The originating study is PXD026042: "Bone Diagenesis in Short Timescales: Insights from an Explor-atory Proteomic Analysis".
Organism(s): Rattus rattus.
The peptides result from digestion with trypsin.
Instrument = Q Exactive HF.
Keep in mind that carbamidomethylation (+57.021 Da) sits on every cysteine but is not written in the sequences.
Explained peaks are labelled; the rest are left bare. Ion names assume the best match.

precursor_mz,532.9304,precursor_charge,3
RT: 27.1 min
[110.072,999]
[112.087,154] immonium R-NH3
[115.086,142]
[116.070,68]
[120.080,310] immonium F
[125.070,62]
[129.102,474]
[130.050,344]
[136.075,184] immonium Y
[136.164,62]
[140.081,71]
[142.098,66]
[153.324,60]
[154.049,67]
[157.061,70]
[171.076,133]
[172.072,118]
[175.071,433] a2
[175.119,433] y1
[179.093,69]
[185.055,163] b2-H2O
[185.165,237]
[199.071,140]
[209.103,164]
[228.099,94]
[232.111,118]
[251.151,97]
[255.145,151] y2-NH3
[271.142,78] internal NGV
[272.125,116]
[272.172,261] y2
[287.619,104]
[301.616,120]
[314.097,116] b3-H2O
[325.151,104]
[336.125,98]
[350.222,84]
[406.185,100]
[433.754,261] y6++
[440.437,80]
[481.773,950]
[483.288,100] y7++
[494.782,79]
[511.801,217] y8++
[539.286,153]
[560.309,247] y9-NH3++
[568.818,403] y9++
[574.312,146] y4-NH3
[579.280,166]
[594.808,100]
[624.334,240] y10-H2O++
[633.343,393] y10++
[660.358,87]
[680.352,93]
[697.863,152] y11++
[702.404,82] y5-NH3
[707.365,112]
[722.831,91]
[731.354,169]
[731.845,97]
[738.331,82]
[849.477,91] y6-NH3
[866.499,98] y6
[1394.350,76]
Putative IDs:
* DSEENGVFKYRPR: 0.99
Modifications: none
Elemental formula: C69H105N21O23
Mass error: +0.1 ppm
Backbone bonds with an ion: 8 of 12
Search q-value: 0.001
From protein: Integrin-binding sialoprotein (Ibsp, P13839)
Protein positions: 30-42
Measured neutral mass: 1595.769 Da
Peptide ends: one end was not made by the enzyme
Order not shown by the fragments: D1-S2, F8-R11